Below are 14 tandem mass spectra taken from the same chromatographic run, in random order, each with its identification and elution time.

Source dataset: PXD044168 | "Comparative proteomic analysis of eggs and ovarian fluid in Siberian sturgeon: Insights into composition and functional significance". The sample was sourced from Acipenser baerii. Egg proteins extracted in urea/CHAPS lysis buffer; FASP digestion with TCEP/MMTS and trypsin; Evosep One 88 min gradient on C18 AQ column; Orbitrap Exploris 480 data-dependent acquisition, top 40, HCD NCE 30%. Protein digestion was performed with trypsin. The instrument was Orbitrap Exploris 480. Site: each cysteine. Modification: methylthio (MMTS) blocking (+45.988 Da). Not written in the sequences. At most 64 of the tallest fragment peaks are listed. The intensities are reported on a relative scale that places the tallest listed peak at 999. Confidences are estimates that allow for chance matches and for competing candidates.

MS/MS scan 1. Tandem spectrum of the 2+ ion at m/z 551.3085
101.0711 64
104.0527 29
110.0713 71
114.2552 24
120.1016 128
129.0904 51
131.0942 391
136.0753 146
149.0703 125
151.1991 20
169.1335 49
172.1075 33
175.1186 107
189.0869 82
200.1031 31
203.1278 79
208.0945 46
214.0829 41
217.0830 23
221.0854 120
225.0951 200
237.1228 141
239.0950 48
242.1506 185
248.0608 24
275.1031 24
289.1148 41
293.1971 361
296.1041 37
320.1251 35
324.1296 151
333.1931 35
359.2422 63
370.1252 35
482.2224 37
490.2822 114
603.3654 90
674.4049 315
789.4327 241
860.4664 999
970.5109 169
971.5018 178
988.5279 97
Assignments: {"y1": 175.1186, "y3": 359.2422, "y4": 490.2822, "y5": 603.3654, "y6": 674.4049, "y7": 789.4327, "y8": 860.4664, "y9": 988.5279, "b2": 242.1506, "y9-H2O": 970.5109, "y9-NH3": 971.5018, "b5-NH3": 482.2224, "internal QA-CO": 172.1075, "internal QA": 200.1031, "immonium Q": 101.0711, "immonium M": 104.0527}
Likeliest peptide: IQADALMALR - firm
RT: 76.2 min

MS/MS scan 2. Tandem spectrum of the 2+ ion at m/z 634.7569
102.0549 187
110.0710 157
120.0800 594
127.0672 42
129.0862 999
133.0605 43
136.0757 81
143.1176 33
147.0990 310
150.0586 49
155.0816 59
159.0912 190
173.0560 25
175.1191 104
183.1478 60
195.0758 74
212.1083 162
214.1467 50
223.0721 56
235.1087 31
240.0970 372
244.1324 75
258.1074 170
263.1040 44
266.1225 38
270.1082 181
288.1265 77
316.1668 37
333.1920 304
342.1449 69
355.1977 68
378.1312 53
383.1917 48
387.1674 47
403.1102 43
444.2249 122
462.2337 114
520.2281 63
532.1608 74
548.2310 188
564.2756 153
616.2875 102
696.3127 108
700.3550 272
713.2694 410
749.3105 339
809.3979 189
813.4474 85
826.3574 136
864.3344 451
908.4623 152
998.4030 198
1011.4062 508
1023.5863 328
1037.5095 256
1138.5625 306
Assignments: {"y2": 333.1920, "y3": 462.2337, "y6": 749.3105, "y7": 864.3344, "y8": 1011.4062, "b2": 258.1074, "y2-NH3": 316.1668, "y3-H2O": 444.2249, "b2-H2O": 240.0970, "b3-H2O": 387.1674, "a1": 102.0549, "internal FDD": 378.1312, "internal DDGD": 403.1102, "immonium F": 120.0800, "immonium W": 159.0912}
Likeliest peptide: EQFDDGDEWK - firm
RT: 32.0 min

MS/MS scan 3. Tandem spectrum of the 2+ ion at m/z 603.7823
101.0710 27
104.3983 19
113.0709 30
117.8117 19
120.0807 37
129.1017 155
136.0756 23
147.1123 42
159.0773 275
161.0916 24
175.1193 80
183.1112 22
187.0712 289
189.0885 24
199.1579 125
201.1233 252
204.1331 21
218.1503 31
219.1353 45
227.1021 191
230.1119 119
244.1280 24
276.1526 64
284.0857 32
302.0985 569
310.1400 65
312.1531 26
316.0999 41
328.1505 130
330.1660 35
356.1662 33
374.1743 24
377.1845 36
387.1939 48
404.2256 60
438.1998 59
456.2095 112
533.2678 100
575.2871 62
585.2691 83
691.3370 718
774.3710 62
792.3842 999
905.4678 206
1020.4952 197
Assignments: {"y1": 175.1193, "y3": 404.2256, "y4": 533.2678, "y6": 691.3370, "y7": 792.3842, "y8": 905.4678, "y9": 1020.4952, "b2": 187.0712, "b3": 302.0985, "y7-H2O": 774.3710, "b3-H2O": 284.0857, "a2": 159.0773, "internal TS-CO": 161.0916, "internal TS": 189.0885, "internal QT": 230.1119, "internal DLT-H2O": 312.1531, "internal DLT": 330.1660, "immonium Q": 101.0710}
Likeliest peptide: DADLTSAEQTR - firm
RT: 14.8 min

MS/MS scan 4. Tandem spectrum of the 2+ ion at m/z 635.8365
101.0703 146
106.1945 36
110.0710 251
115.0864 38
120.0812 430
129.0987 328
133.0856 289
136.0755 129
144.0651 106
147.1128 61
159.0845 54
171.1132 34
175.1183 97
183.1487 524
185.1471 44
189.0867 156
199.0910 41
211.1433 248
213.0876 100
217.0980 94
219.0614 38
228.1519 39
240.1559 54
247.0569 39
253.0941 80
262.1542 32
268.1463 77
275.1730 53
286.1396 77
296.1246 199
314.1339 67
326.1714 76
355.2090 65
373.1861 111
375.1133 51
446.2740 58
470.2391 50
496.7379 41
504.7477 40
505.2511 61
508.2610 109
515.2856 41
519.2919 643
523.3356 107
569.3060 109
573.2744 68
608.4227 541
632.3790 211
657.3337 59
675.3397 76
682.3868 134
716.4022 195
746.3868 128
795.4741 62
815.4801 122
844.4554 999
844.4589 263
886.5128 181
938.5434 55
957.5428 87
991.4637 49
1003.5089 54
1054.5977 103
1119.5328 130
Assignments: {"y1": 147.1128, "y2": 275.1730, "y4": 519.2919, "y5": 632.3790, "y7": 844.4554, "y8": 957.5428, "y9": 1054.5977, "b3": 314.1339, "b3-H2O": 296.1246, "a2": 189.0867, "a3": 286.1396, "internal LPD": 326.1714, "internal PFQ": 373.1861, "immonium Q": 101.0703, "immonium F": 120.0812}
Likeliest peptide: DTPLPDIPFQK - firm
RT: 56.0 min

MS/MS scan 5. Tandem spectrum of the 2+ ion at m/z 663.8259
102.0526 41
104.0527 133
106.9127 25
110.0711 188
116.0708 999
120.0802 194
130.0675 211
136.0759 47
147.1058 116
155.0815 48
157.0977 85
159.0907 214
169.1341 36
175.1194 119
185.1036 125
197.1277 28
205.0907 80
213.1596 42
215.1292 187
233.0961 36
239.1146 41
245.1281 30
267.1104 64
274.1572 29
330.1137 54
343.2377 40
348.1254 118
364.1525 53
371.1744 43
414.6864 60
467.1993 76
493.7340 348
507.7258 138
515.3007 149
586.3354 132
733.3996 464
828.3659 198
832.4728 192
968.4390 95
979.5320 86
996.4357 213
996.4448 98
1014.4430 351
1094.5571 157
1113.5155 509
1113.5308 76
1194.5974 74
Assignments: {"y1": 175.1194, "y5": 515.3007, "y6": 586.3354, "y7": 733.3996, "y8": 832.4728, "y9": 979.5320, "y10": 1094.5571, "b2": 233.0961, "b3": 348.1254, "b3-H2O": 330.1137, "internal TDF": 364.1525, "immonium M": 104.0527, "immonium F": 120.0802}
Likeliest peptide: MTDFVFAGPSVR - firm
RT: 56.0 min

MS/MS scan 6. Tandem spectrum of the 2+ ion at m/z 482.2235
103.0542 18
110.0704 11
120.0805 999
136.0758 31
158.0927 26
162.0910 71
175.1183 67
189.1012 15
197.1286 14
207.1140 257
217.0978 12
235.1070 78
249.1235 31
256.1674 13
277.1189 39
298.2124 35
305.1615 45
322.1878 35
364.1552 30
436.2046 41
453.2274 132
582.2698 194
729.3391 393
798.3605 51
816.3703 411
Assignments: {"y1": 175.1183, "y2": 322.1878, "y3": 453.2274, "y4": 582.2698, "y5": 729.3391, "y6": 816.3703, "b2": 235.1070, "y1-NH3": 158.0927, "y2-NH3": 305.1615, "y3-NH3": 436.2046, "y6-H2O": 798.3605, "b2-H2O": 217.0978, "a2": 207.1140, "internal FE-CO": 249.1235, "internal FE": 277.1189, "immonium F": 120.0805}
Likeliest peptide: FSFEMFR - firm
RT: 66.4 min

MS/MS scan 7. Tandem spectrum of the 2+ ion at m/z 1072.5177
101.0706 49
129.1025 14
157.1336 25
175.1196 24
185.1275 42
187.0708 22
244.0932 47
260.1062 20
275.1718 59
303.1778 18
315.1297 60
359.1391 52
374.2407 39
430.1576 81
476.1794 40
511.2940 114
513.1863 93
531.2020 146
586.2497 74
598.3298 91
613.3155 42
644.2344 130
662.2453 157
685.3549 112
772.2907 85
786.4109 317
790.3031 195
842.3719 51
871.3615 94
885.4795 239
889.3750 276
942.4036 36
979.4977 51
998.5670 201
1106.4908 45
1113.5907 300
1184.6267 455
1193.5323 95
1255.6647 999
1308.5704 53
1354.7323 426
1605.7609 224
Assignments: {"y2": 275.1718, "y3": 374.2407, "y4": 511.2940, "y5": 598.3298, "y7": 786.4109, "y8": 885.4795, "y9": 998.5670, "y10": 1113.5907, "y11": 1184.6267, "y12": 1255.6647, "y13": 1354.7323, "b2": 187.0708, "b3": 315.1297, "b4": 430.1576, "b5": 531.2020, "b6": 662.2453, "b7": 790.3031, "b8": 889.3750, "y1-H2O": 129.1025, "b6-H2O": 644.2344, "b7-H2O": 772.2907, "b8-H2O": 871.3615, "b9-H2O": 942.4036, "internal DQ": 244.0932, "internal MQ": 260.1062, "internal QDTM": 476.1794, "immonium Q": 101.0706}
Likeliest peptide: ADQDTMQVAADIVTSSHVQK - firm
RT: 53.6 min

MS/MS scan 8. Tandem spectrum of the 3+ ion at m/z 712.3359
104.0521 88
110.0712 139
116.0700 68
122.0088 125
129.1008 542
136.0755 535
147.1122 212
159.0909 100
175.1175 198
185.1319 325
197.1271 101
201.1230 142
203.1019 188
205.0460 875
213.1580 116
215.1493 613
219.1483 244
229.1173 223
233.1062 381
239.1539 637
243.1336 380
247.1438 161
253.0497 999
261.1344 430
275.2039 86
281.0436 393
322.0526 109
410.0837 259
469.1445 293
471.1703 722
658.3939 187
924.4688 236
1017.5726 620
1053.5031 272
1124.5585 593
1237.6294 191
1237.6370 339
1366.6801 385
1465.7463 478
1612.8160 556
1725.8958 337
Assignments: {"y1": 147.1122, "y2": 275.2039, "y7": 924.4688, "y9": 1124.5585, "y10": 1237.6370, "y11": 1366.6801, "y12": 1465.7463, "y13": 1612.8160, "y14": 1725.8958, "b2": 281.0436, "b3": 410.0837, "y1-H2O": 129.1008, "a1": 122.0088, "a2": 253.0497, "internal VE-CO": 201.1230, "internal FV-CO": 219.1483, "internal VE": 229.1173, "internal EL": 243.1336, "internal FV": 247.1438, "immonium M": 104.0521, "immonium Y": 136.0755}
Likeliest peptide: CMELFVELAEDKENYKK - firm
RT: 64.7 min

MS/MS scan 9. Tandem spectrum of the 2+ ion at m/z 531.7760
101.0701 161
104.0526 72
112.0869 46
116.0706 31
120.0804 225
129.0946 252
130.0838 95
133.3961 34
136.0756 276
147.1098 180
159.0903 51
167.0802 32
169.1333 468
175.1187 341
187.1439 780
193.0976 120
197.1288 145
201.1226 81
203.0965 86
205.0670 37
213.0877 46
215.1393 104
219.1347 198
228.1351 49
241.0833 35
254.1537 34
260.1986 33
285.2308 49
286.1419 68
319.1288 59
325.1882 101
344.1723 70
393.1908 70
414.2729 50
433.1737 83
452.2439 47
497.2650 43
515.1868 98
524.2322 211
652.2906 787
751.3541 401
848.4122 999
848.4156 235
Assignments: {"y1": 175.1187, "y3": 393.1908, "y4": 524.2322, "y5": 652.2906, "y6": 751.3541, "y7": 848.4122, "b2": 215.1393, "b2-H2O": 197.1288, "a2": 187.1439, "internal VQ": 228.1351, "internal PVQ": 325.1882, "immonium Q": 101.0701, "immonium M": 104.0526, "immonium R-NH3": 112.0869}
Likeliest peptide: TIPVQMMSR - firm
RT: 34.8 min

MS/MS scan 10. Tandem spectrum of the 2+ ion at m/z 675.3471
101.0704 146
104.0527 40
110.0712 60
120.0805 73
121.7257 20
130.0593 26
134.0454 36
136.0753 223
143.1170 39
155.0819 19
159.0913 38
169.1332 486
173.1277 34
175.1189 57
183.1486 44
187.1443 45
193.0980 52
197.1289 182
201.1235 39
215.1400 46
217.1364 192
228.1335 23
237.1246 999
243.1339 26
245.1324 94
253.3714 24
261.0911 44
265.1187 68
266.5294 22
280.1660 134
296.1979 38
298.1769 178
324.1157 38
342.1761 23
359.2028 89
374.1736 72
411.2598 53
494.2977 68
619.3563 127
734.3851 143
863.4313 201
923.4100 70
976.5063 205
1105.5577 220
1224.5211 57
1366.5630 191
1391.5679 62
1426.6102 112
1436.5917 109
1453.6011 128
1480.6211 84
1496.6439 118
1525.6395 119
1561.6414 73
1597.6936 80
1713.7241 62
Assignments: {"y1": 175.1189, "y3": 359.2028, "y5": 619.3563, "y6": 734.3851, "y7": 863.4313, "y8": 976.5063, "y9": 1105.5577, "b2": 245.1324, "b3": 374.1736, "y3-NH3": 342.1761, "a2": 217.1364, "internal LPS-H2O": 280.1660, "internal LPS": 298.1769, "immonium M": 104.0527, "immonium F": 120.0805}
Likeliest peptide: LMELEDFLPSR - good
RT: 77.0 min

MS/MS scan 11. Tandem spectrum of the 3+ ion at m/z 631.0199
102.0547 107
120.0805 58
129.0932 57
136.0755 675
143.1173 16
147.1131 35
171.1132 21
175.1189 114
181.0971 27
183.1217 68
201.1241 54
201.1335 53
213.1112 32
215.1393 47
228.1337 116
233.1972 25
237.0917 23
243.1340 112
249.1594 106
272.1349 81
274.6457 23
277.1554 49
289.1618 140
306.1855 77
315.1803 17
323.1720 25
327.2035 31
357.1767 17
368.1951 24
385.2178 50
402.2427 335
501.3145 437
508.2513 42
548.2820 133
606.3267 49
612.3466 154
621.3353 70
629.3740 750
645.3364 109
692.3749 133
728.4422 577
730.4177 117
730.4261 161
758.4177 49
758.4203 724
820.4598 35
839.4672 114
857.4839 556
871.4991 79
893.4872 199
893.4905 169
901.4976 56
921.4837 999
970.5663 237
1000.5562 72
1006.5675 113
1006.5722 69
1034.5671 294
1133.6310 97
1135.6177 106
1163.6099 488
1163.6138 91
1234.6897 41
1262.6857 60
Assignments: {"y1": 175.1189, "y2": 289.1618, "y3": 402.2427, "y4": 501.3145, "y5": 629.3740, "y6": 728.4422, "y7": 857.4839, "y8": 970.5663, "y9": 1133.6310, "b2": 277.1554, "b4": 548.2820, "b4++": 274.6457, "b5": 645.3364, "b5++": 323.1720, "b6": 758.4203, "b7": 921.4837, "b8": 1034.5671, "b9": 1163.6099, "b10": 1262.6857, "y2-NH3": 272.1349, "y3-NH3": 385.2178, "y5-NH3": 612.3466, "y7-H2O": 839.4672, "a2": 249.1594, "a6": 730.4261, "a7": 893.4872, "a8": 1006.5722, "a9": 1135.6177, "a10": 1234.6897, "internal LE-CO": 215.1393, "internal VQ": 228.1337, "internal LE": 243.1340, "internal VQV": 327.2035, "internal EVQ": 357.1767, "immonium E": 102.0547, "immonium Y": 136.0755}
Likeliest peptide: YLRDPLYLEVQVLNR - firm
RT: 64.8 min

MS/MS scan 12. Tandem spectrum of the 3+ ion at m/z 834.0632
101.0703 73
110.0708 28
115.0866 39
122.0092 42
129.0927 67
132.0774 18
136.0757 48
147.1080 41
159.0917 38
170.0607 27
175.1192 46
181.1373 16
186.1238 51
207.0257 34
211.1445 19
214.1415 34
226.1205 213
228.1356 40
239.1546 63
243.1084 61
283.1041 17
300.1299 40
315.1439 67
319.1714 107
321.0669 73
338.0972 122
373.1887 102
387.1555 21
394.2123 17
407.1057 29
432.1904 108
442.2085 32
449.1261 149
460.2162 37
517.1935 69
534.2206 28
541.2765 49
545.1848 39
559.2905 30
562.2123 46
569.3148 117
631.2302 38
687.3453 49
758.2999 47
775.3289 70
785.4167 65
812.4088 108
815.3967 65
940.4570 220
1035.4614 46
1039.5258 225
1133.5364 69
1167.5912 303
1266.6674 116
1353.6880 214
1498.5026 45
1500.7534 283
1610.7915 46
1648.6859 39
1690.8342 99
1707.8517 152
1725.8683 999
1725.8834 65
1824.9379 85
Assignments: {"y1": 175.1192, "y3": 319.1714, "y5": 569.3148, "y7": 812.4088, "y8": 940.4570, "y9": 1039.5258, "y10": 1167.5912, "y11": 1266.6674, "y12": 1353.6880, "y13": 1500.7534, "y15": 1725.8683, "y16": 1824.9379, "b2": 207.0257, "b3": 321.0669, "b4": 449.1261, "b5": 562.2123, "b7": 775.3289, "y14-H2O": 1610.7915, "y15-H2O": 1707.8517, "b5-NH3": 545.1848, "b7-NH3": 758.2999, "a1": 122.0092, "a5": 534.2206, "internal PQ": 226.1205, "internal IN": 228.1356, "internal NQ": 243.1084, "internal GNQ": 300.1299, "internal PQF": 373.1887, "internal PQFS": 460.2162, "internal PQFSV": 559.2905, "internal PQFSVQ": 687.3453, "immonium Q": 101.0703, "immonium H": 110.0708}
Likeliest peptide: CGNQINVPQFSVQVQNEHLGSR - firm
RT: 51.1 min

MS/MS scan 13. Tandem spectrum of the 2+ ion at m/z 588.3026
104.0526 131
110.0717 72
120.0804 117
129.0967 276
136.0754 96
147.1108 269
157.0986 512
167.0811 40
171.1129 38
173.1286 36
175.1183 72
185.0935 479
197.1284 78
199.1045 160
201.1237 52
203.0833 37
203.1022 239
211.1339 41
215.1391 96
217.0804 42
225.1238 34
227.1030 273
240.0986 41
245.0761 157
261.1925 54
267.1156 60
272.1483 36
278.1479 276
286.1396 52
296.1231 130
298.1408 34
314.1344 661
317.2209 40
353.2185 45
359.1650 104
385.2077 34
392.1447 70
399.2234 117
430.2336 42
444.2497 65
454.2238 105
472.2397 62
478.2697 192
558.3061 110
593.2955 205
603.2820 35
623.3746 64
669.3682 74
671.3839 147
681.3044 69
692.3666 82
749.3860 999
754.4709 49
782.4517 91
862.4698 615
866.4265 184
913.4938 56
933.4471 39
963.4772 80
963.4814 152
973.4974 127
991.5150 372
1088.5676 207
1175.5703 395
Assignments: {"y1": 147.1108, "y4": 478.2697, "y5": 593.2955, "y6": 692.3666, "y7": 749.3860, "y8": 862.4698, "y9": 991.5150, "y10": 1088.5676, "b2": 185.0935, "b3": 314.1344, "y9-H2O": 973.4974, "b2-H2O": 167.0811, "b3-H2O": 296.1231, "a2": 157.0986, "a3": 286.1396, "internal IG": 171.1129, "internal SI-CO": 173.1286, "internal SI": 201.1237, "internal PE": 227.1030, "internal IGVD": 385.2077, "internal EIGV": 399.2234, "immonium M": 104.0526}
Likeliest peptide: SPEIGVDSIMK - firm
RT: 44.4 min

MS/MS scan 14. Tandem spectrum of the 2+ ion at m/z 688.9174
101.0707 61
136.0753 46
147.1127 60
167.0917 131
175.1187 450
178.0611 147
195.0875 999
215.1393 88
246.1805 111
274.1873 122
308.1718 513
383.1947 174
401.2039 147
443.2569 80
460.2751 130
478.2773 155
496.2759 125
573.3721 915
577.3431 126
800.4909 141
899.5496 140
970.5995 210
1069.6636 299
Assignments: {"y1": 147.1127, "y2": 246.1805, "y4": 460.2751, "y8": 800.4909, "y9": 899.5496, "y10": 970.5995, "y11": 1069.6636, "b2": 195.0875, "b3": 308.1718, "b5": 478.2773, "b6": 577.3431, "y4-NH3": 443.2569, "a2": 167.0917}
Likeliest peptide: GHIVAVIGAVVDVK - firm
RT: 52.8 min